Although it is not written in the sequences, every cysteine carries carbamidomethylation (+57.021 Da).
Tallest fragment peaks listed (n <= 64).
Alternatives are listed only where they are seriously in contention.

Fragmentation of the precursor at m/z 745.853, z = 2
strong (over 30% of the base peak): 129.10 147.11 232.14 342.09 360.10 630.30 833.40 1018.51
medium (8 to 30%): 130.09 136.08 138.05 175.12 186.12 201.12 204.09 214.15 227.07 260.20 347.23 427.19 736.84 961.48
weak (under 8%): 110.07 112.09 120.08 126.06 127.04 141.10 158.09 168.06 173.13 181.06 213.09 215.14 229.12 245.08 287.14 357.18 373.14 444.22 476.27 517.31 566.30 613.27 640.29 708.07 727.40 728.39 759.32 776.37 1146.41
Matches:
- EDDLGKGGNEESLK | firm, 99%
Theoretical neutral mass: 1489.6896 Da
Intensity explained: 55%
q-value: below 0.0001
Source protein: Superoxide dismutase [Cu-Zn] (sod1, O73872)
Protein positions: 124-137
Species: Danio rerio
Observed mass: 1489.691 Da
Peak labels:
129.10 → y1-H2O
130.09 → y1-NH3
147.11 → y1
173.13 → SL-CO internal
186.12 → GK internal
201.12 → SL internal
227.07 → b2-H2O
229.12 → DL internal
245.08 → b2
260.20 → y2
342.09 → b3-H2O
347.23 → y3
360.10 → b3
373.14 → NEE internal
476.27 → y4
566.30 → y11++
640.29 → b6-H2O
736.84 → prec-H2O++
776.37 → y7
833.40 → y8
1018.51 → y10

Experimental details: The analysed material came from Danio rerio. Recorded for this sample: material: whole larvae; time: 6 days post fertilization. Enzyme used for proteolysis: trypsin. What were the spectra measured on? Q Exactive.